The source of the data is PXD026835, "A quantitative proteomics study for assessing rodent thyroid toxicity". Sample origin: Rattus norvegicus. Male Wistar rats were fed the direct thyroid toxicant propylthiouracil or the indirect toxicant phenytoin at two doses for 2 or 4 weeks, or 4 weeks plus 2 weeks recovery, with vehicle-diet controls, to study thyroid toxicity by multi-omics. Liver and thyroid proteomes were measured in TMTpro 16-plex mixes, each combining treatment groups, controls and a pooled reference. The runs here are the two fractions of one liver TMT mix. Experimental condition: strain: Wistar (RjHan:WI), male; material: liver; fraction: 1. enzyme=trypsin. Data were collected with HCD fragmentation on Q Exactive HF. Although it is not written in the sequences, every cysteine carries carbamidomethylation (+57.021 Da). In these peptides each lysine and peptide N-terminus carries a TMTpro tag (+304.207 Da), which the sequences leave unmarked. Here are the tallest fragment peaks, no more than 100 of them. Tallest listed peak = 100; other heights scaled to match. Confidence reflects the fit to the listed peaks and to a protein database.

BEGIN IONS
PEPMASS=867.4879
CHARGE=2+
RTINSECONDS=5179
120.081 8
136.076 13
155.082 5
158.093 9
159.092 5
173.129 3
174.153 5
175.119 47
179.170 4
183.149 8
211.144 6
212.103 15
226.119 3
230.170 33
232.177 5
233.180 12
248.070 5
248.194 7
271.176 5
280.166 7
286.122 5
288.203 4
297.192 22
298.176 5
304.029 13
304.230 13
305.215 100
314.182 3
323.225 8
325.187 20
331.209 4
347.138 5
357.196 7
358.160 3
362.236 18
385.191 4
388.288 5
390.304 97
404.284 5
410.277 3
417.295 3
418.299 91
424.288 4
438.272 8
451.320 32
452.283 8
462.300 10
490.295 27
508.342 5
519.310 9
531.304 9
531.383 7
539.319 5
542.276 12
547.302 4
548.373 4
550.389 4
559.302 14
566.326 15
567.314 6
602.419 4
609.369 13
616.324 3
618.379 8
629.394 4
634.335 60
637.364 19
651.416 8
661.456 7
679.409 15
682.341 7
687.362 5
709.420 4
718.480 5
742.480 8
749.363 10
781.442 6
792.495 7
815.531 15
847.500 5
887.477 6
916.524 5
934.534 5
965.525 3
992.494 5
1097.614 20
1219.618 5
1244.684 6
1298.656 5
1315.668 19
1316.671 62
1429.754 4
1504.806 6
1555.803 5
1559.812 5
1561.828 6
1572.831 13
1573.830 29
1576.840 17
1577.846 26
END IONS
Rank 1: GQFPLSIQPMGVR (0.99)
Formula: C72[13C]7H129N19[15N]2O20S
Monoisotopic mass: 1732.9619 Da
Matched intensity: 26%
Source protein: Ceruloplasmin (Cp, P13635)
Taxon: Rattus norvegicus
Neutral mass: 1732.961 Da
Residues the ladder does not order: P4-L5, P9-M10, G11-V12
Ion assignments: 175.119 y1 | 331.209 y3 | 559.302 y5 | 687.362 y6 | 887.477 y8 | 1097.614 y10 | 1244.684 y11 | 362.236 b1 | 490.295 b2 | 637.364 b3 | 847.500 b5 | 934.534 b6 | 158.093 y1-NH3 | 314.182 y3-NH3 | 542.276 y5-NH3 | 916.524 b6-H2O | 462.300 a2 | 609.369 a3 | 120.081 imm(F) | 305.215 intact tag
Likely also present: FNIIQPGPIK (2+), giving 451.320 y1 | 566.326 b2 | 661.456 y3 | 679.409 b3 | 718.480 y4 | 792.495 b4 | 815.531 y5